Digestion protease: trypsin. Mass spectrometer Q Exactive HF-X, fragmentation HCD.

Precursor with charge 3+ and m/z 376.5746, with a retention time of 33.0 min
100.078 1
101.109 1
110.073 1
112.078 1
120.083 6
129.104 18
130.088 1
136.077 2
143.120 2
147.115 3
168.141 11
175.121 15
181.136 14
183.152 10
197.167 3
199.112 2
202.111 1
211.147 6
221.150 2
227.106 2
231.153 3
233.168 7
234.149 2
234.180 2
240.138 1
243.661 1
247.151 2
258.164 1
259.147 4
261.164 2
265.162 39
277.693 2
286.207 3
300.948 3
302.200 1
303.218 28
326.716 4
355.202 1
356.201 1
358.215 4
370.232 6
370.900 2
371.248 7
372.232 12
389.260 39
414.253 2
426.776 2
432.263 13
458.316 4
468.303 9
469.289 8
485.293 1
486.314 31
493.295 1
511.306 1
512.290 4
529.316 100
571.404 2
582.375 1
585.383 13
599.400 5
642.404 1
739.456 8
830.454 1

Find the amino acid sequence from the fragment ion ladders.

Precursor: m/z 376.5746; charge: 3+; neutral mass: 1126.702 Da.

Take water plus a proton (19.018) as the start and read the y series from the C-terminus:
y1 175.121: +156.103 = R
y2 303.218: +128.097 = K
y3 432.263: +129.045 = E
y4 529.316: +97.053 = P
y5 642.404: +113.088 = L/I
y6 739.456: +97.052 = P
The last y ion falls 388.25 short of MH+, which corresponds to an unread stretch

Here is the b series, read from the N-terminus and starting from a proton (1.007):
b? 389.260: +388.253 = an unread stretch
b? 486.314: +97.054 = P
b? 599.400: +113.086 = L/I

So far the sequence reads [388.253]PLPEKR, with masses in place of the unread parts. L is written for L/I.

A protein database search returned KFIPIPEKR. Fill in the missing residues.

388.253 Da is KFI, whose residues add up to 388.247.
Whole peptide: calculated 1126.686 Da, measured 1126.702.

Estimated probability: 99%
Assigned peaks:
- a1, 101.109
- imm F, 120.083
- y1, 175.121
- int IP-CO, 183.152
- int PE-CO, 199.112
- int IP, 211.147
- int PE, 227.106
- int FI-CO, 233.168
- b4++, 243.661
- b2-H2O, 258.164
- b2-NH3, 259.147
- int FI, 261.164
- y4++, 265.162
- y2, 303.218
- int PEK, 355.202
- int FIP, 358.215
- y6++, 370.232
- precursor-NH3+++, 370.900
- b3-H2O, 371.248
- b3-NH3, 372.232
- b3, 389.260
- y3-H2O, 414.253
- y7++, 426.776
- y3, 432.263
- a4, 458.316
- b4-H2O, 468.303
- b4-NH3, 469.289
- b4, 486.314
- y4-H2O, 511.306
- y4-NH3, 512.290
- y4, 529.316
- a5, 571.404
- b5-NH3, 582.375
- b5, 599.400
- y5, 642.404
- y6, 739.456